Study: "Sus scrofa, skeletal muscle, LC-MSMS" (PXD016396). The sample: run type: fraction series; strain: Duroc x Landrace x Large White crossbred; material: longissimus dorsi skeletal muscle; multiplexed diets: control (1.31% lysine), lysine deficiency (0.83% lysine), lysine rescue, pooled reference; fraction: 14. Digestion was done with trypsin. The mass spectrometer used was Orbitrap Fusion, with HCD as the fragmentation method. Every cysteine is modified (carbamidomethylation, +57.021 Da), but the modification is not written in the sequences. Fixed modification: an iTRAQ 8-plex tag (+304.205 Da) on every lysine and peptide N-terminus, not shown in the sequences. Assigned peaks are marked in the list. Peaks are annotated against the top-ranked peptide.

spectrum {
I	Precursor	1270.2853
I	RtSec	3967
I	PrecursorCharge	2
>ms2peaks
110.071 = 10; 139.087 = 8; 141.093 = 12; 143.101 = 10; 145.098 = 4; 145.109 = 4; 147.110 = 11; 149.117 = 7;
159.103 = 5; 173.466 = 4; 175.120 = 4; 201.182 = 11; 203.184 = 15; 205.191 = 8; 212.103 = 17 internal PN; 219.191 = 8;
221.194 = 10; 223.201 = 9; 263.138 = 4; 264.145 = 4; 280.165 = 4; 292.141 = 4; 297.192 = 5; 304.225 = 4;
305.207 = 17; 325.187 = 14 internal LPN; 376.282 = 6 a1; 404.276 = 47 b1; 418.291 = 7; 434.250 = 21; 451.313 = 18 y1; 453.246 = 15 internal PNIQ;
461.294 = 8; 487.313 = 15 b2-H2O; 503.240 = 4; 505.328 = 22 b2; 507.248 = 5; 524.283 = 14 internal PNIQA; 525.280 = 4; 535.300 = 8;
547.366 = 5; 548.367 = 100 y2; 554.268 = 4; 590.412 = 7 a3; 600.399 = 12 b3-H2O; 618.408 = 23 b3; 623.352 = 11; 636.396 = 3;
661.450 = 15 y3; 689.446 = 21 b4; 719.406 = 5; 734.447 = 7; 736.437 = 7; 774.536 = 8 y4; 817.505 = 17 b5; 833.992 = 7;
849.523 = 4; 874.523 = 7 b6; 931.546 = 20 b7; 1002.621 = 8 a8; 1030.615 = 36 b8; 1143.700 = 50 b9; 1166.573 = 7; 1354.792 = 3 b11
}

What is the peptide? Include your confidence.
VTIAQGGVLPNIQAVLLPK (99%)

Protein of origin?
Histone H2A (A0A8D0Z2X7), residues 232 to 250; the same sequence is also encoded elsewhere (other genes: 31).